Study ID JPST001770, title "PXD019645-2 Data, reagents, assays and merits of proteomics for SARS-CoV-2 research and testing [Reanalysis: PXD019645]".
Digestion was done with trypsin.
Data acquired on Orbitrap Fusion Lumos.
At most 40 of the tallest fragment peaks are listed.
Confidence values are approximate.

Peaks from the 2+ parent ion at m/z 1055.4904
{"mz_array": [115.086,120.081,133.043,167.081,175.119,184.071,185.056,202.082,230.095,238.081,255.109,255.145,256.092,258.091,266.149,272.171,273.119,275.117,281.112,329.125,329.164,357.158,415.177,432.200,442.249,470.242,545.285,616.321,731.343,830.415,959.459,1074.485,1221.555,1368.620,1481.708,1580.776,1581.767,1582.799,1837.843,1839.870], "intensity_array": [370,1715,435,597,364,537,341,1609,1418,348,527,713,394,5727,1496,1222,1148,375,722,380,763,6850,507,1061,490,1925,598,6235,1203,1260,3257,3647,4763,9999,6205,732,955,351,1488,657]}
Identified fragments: 175.119 y1; 272.171 y2; 432.200 y3; 545.285 y4; 616.321 y5; 731.343 y6; 830.415 y7; 959.459 y8; 1074.485 y9; 1221.555 y10; 1368.620 y11; 1481.708 y12; 1580.776 y13; 1837.843 y15; 202.082 b2; 273.119 b3; 255.145 y2-NH3; 415.177 y3-NH3; 184.071 b2-H2O; 185.056 b2-NH3; 255.109 b3-H2O; 256.092 b3-NH3; 230.095 internal PC[Carbamidomethyl]-CO; 258.091 internal PC[Carbamidomethyl]; 329.125 internal APC[Carbamidomethyl]; 357.158 internal PC[Carbamidomethyl]V; 470.242 internal PC[Carbamidomethyl]VI; 120.081 Imm-F; 133.043 Imm-C(cam); 1581.767 y13 13C
Sequence: NSAPC[Carbamidomethyl]VIFFDEVDALC[Carbamidomethyl]PR (confidence 0.99)
Monoisotopic mass: 2108.9659 Da
Matched intensity: 92%
Cleavages seen: 15 of 17
Measured neutral mass: 2108.966 Da